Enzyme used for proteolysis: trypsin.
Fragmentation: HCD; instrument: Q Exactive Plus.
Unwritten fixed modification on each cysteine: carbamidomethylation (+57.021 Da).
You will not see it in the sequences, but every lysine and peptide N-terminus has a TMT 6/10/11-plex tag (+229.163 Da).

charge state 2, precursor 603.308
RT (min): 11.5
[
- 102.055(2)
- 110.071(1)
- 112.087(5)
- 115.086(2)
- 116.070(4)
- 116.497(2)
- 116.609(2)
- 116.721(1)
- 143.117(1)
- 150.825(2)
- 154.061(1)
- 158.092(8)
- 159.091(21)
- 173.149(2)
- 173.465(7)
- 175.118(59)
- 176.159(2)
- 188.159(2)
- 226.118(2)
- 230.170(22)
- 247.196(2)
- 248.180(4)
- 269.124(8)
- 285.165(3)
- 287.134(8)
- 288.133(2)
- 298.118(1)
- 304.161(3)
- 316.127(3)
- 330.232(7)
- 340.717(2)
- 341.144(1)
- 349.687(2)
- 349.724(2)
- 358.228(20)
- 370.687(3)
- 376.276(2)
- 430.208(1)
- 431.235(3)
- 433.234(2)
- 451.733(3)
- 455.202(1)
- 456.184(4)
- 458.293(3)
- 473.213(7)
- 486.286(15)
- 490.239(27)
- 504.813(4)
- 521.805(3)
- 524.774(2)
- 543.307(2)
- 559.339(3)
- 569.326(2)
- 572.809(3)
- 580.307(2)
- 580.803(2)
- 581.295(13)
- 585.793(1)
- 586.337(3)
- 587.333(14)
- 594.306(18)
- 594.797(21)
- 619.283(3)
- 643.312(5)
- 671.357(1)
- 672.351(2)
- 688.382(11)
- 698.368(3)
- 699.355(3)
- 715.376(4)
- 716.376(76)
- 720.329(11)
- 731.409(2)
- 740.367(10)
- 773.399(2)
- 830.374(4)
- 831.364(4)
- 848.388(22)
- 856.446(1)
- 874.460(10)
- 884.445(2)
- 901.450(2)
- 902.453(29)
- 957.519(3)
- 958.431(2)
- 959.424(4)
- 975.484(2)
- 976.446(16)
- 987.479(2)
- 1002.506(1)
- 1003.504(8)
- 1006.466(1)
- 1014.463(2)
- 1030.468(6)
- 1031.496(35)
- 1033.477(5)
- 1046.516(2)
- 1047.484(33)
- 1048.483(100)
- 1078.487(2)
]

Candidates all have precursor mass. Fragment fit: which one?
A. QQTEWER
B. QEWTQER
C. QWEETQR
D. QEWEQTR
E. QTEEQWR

QQTEWER, listed as A. The b and y ion matches total 12 for A, 6 for B, 4 for C, 4 for D and 4 for E.

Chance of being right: 99%
Assigned peaks: y1 = 175.118; y2 = 304.161; y3 = 490.239; y4 = 619.283; y5 = 720.329; y6 = 848.388; b1 = 358.228; b2 = 486.286; b3 = 587.333; b4 = 716.376; b5 = 902.453; b6 = 1031.496; y1-NH3 = 158.092; y2-NH3 = 287.134; y3-NH3 = 473.213; y6-H2O = 830.374; y6-NH3 = 831.364; b3-H2O = 569.326; b4-H2O = 698.368; b4-NH3 = 699.355; b5-H2O = 884.445; b6-NH3 = 1014.463; a1 = 330.232; a2 = 458.293; a3 = 559.339; a4 = 688.382; a5 = 874.460; a6 = 1003.504; prec-H2O²⁺ = 594.306; prec-NH3²⁺ = 594.797; int(EW-CO) = 288.133; int(EW-H2O) = 298.118; int(EW) = 316.127; imm E = 102.055; imm R-NH3 = 112.087; imm W = 159.091; whole tag = 230.170